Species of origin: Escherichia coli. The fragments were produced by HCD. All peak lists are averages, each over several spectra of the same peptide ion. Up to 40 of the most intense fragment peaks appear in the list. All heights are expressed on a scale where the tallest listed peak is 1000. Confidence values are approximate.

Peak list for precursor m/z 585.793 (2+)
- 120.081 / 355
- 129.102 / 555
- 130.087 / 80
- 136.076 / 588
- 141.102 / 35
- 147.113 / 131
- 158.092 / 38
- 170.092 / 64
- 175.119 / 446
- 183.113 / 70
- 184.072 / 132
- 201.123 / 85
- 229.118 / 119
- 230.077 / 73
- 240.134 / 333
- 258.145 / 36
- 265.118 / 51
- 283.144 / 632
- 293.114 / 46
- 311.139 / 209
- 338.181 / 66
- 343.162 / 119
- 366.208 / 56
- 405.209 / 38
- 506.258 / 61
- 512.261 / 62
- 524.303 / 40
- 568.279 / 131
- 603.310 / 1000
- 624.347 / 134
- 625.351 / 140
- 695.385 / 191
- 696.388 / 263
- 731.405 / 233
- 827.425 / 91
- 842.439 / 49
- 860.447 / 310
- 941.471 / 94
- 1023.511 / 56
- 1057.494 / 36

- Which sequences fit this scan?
  FYEKPTTER
Est. probability: 0.99

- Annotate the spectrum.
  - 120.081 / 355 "immonium F"
- 129.102 / 555 "?"
- 130.087 / 80 "?"
- 136.076 / 588 "immonium Y"
- 141.102 / 35 "?"
- 147.113 / 131 "?"
- 158.092 / 38 "y1-NH3"
- 170.092 / 64 "?"
- 175.119 / 446 "y1"
- 183.113 / 70 "?"
- 184.072 / 132 "?"
- 201.123 / 85 "?"
- 229.118 / 119 "?"
- 230.077 / 73 "?"
- 240.134 / 333 "internal EK-H2O"
- 258.145 / 36 "internal EK"
- 265.118 / 51 "internal YE-CO"
- 283.144 / 632 "a2"
- 293.114 / 46 "internal YE"
- 311.139 / 209 "b2"
- 338.181 / 66 "?"
- 343.162 / 119 "?"
- 366.208 / 56 "y6 2+"
- 405.209 / 38 "y3"
- 506.258 / 61 "y4"
- 512.261 / 62 "y8 2+"
- 524.303 / 40 "?"
- 568.279 / 131 "b4"
- 603.310 / 1000 "y5"
- 624.347 / 134 "?"
- 625.351 / 140 "?"
- 695.385 / 191 "?"
- 696.388 / 263 "?"
- 731.405 / 233 "y6"
- 827.425 / 91 "?"
- 842.439 / 49 "y7-H2O"
- 860.447 / 310 "y7"
- 941.471 / 94 "?"
- 1023.511 / 56 "y8"
- 1057.494 / 36 "?"